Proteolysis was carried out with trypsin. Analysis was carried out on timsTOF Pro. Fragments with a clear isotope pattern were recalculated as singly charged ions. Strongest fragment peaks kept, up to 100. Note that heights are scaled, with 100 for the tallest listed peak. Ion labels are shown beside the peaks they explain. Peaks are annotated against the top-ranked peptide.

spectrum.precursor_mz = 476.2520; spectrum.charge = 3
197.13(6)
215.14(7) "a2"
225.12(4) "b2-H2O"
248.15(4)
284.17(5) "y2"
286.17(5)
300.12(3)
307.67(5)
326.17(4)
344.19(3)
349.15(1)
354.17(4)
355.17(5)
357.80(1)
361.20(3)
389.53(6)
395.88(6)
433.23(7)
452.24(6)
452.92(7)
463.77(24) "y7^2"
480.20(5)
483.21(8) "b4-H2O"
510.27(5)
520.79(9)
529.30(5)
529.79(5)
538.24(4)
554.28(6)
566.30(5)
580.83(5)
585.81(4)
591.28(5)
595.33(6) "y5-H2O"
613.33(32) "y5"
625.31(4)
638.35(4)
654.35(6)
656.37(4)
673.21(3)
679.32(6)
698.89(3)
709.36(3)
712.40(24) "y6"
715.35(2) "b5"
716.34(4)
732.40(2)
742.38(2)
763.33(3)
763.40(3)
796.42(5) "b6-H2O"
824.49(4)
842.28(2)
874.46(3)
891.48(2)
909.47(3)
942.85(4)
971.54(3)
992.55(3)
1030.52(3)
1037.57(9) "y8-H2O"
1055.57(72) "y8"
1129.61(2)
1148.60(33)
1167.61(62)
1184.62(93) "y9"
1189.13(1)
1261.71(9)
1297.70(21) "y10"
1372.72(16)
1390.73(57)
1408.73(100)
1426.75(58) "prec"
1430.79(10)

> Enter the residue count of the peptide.
Peptide length = 11 residues.

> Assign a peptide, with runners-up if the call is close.
ELEEK(+86.04)VSELHK
Confidence: 90%

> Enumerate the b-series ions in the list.
b5.

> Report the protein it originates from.
Band 4.1-like protein 2 (Epb41l2, O70318), residues 363 to 373.